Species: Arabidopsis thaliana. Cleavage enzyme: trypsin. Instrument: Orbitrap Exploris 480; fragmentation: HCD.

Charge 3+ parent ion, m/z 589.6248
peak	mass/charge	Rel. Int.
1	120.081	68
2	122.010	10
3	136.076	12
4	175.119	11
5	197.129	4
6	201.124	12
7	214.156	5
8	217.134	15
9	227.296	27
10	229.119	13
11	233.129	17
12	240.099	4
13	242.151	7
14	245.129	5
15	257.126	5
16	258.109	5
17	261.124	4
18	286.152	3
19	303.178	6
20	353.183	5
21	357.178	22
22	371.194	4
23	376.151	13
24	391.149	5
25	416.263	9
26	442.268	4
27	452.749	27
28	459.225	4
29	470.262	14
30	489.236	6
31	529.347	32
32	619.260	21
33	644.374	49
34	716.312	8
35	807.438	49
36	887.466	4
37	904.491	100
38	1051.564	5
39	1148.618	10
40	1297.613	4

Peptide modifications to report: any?
Yes, record methylthio (MMTS) blocking on C5.

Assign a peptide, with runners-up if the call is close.
VEQLC[+45.9877]PFPYDLIQR
Confidence: very high, 99%

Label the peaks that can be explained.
[(175.119, "y(1)"), (303.178, "y(2)"), (416.263, "y(3)"), (529.347, "y(4)"), (644.374, "y(5)"), (807.438, "y(6)"), (904.491, "y(7)"), (452.749, "y(7)^2"), (1051.564, "y(8)"), (1148.618, "y(9)"), (1297.613, "y(10)"), (229.119, "b(2)"), (357.178, "b(3)"), (470.262, "b(4)"), (619.260, "b(5)"), (716.312, "b(6)"), (286.152, "y(2)-NH3"), (887.466, "y(7)-NH3"), (201.124, "a(2)"), (442.268, "a(4)"), (214.156, "QL-CO internal"), (217.134, "PF-CO internal"), (233.129, "PY-CO internal"), (240.099, "EQ-H2O internal"), (242.151, "QL internal"), (245.129, "PF internal"), (258.109, "EQ internal"), (261.124, "PY internal"), (353.183, "EQL-H2O internal"), (371.194, "EQL internal"), (376.151, "PYD internal"), (391.149, "QLC[+45.9877] internal"), (489.236, "PYDL internal"), (120.081, "F immonium"), (136.076, "Y immonium")]

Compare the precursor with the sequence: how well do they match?
From the calculated m/z, 589.6250, an error of -0.3 ppm follows.

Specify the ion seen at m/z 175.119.
m/z 175.119, ion y(1), the last residue (R), charge 1+.

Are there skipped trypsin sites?
No missed cleavages.

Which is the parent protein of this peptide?
2-oxoglutarate dehydrogenase, mitochondrial (AT9943_LOCUS23167, A0A7G2FPY4), residues 926 to 939; it is shared, with other genes numbering 7.